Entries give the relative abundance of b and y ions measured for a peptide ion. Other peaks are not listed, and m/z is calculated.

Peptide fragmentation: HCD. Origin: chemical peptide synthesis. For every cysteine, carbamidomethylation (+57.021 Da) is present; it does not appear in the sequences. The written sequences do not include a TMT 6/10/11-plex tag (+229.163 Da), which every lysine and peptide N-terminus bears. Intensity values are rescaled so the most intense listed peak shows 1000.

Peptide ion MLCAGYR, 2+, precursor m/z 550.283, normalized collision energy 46
[175.1190, 1000] y1
[338.1823, 60] y2
[361.2107, 640] b1
[395.2037, 70] y3
[466.2408, 100] y4
[474.2948, 520] b2
[626.2715, 80] y5
[634.3254, 490] b3
[705.3625, 190] b4
[739.3556, 110] y6
[762.3840, 230] b5

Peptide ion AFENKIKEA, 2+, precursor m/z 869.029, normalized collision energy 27
[301.2073, 120] b1
[448.2757, 70] b2
[576.3555, 180] y3
[577.3184, 180] b3
[580.8738, 250] y6 2+
[689.4395, 70] y4
[691.3613, 50] b4
[718.9293, 180] y8 2+
[759.9842, 600] b7 2+
[824.5055, 1000] b8 2+
[1048.6191, 90] b5
[1160.7404, 90] y6
[1436.8513, 80] y8

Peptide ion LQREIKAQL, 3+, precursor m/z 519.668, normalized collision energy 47
[132.1019, 190] y1
[260.1605, 70] y2
[314.2106, 260] b3 2+
[343.2543, 1000] b1
[378.7319, 250] b4 2+
[435.2740, 140] b5 2+
[471.3128, 620] b2
[543.8453, 60] y7 2+
[607.8746, 130] y8 2+
[613.9029, 40] b6 2+
[627.4139, 130] b3
[688.4555, 280] y4
[756.4565, 80] b4
[801.5396, 80] y5
[869.5406, 280] b5
[930.5822, 80] y6